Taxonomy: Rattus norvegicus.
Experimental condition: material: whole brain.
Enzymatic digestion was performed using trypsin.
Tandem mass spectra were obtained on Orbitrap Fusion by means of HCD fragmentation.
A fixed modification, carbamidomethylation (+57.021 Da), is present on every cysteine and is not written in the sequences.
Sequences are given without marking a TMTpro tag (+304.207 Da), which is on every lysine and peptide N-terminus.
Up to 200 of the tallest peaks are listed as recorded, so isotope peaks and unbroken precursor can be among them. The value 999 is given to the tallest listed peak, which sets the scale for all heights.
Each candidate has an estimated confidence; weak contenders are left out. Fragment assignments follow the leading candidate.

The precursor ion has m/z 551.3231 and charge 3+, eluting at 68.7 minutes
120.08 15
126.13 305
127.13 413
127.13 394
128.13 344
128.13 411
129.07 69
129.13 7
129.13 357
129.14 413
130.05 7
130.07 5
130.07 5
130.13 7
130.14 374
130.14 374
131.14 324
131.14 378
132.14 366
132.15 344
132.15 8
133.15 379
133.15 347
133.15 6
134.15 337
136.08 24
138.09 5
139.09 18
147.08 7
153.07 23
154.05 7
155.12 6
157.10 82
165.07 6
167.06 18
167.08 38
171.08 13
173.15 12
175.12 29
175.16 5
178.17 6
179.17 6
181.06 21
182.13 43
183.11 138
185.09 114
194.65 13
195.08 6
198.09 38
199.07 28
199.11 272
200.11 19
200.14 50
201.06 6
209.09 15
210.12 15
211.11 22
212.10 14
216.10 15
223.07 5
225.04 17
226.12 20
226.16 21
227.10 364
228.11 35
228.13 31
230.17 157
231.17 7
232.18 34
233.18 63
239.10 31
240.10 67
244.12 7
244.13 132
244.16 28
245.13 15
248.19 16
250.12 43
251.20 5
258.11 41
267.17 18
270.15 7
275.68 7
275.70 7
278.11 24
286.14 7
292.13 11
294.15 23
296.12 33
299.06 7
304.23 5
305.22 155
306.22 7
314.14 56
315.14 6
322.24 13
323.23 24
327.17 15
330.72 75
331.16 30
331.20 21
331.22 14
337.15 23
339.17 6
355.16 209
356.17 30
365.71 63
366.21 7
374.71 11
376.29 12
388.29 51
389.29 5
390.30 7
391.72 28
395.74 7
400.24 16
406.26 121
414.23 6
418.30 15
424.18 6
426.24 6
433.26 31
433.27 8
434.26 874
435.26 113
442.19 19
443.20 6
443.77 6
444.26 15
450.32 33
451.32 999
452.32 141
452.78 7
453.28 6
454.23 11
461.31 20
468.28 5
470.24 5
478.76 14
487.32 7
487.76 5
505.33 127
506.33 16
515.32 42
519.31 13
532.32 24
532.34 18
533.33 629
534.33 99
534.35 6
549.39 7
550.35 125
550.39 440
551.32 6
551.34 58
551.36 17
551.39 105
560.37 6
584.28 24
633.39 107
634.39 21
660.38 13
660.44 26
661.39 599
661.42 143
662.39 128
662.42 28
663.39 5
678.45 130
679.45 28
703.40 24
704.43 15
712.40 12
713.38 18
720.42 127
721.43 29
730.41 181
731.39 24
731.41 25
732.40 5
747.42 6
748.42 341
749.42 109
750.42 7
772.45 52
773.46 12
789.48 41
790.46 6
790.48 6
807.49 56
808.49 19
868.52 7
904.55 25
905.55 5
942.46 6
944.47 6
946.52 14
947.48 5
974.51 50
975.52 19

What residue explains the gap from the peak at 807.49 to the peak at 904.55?
Spacing 97.06 -> proline (P), residue mass 97.05.

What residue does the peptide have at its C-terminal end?
Lysine, i.e. K.

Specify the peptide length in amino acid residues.
The peptide has 9 residues.

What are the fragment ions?
451.32 (y1), 226.16 (y1^2+), 275.70 (y2^2+), 678.45 (y3), 807.49 (y4), 904.55 (y5), 452.78 (y5^2+), 331.20 (y6^3+), 434.26 (b1), 533.33 (b2), 661.39 (b3), 748.42 (b4), 974.51 (b6), 660.44 (y3-H2O), 661.42 (y3-NH3), 789.48 (y4-H2O), 790.46 (y4-NH3), 395.74 (y4-NH3^2+), 443.77 (y5-H2O^2+), 444.26 (y5-NH3^2+), 515.32 (b2-H2O), 730.41 (b4-H2O), 731.39 (b4-NH3), 406.26 (a1), 505.33 (a2), 633.39 (a3), 720.42 (a4), 946.52 (a6), 551.32 (precursor^3+), 157.10 (int(SP-CO)), 167.08 (int(SP-H2O)), 185.09 (int(SP)), 198.09 (int(QS-H2O)), 199.11 (int(PE-CO)), 200.14 (int(VQ-CO)), 209.09 (int(PE-H2O)), 216.10 (int(QS)), 227.10 (int(PE)), 228.13 (int(VQ)), 240.10 (int(EQ-H2O)), 258.11 (int(EQ)), 296.12 (int(SPE-H2O)), 314.14 (int(SPE)), 337.15 (int(PEQ-H2O)), 355.16 (int(PEQ)), 442.19 (int(QSPE)), 454.23 (int(PEQV)), 305.22 (intact tag), 126.13 (tag reporter), 127.13 (tag reporter), 127.13 (tag reporter), 128.13 (tag reporter), 128.13 (tag reporter), 129.13 (tag reporter), 129.13 (tag reporter), 129.14 (tag reporter), 130.13 (tag reporter), 130.14 (tag reporter), 130.14 (tag reporter), 131.14 (tag reporter), 131.14 (tag reporter), 132.14 (tag reporter), 132.15 (tag reporter), 132.15 (tag reporter), 133.15 (tag reporter), 133.15 (tag reporter), 133.15 (tag reporter), 134.15 (tag reporter), 200.11 (int(PE-CO) iso1), 228.11 (int(PE) iso1), 306.22 (intact tag iso1), 315.14 (int(SPE) iso1), 356.17 (int(PEQ) iso1), 435.26 (b1 iso1), 443.20 (int(QSPE) iso1), 452.32 (y1 iso1), 453.28 (y5^2+ iso1), 506.33 (a2 iso1), 534.33 (b2 iso1), 634.39 (a3 iso1), 662.39 (b3 iso1), 662.42 (y3-NH3 iso1), 663.39 (b3 iso2), 679.45 (y3 iso1), 721.43 (a4 iso1), 731.41 (b4-H2O iso1), 732.40 (b4-NH3 iso1), 749.42 (b4 iso1), 750.42 (b4 iso2), 790.48 (y4-H2O iso1), 808.49 (y4 iso1), 905.55 (y5 iso1), 975.52 (b6 iso1)

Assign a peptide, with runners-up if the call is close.
EVQSPEQVK
How sure: 99%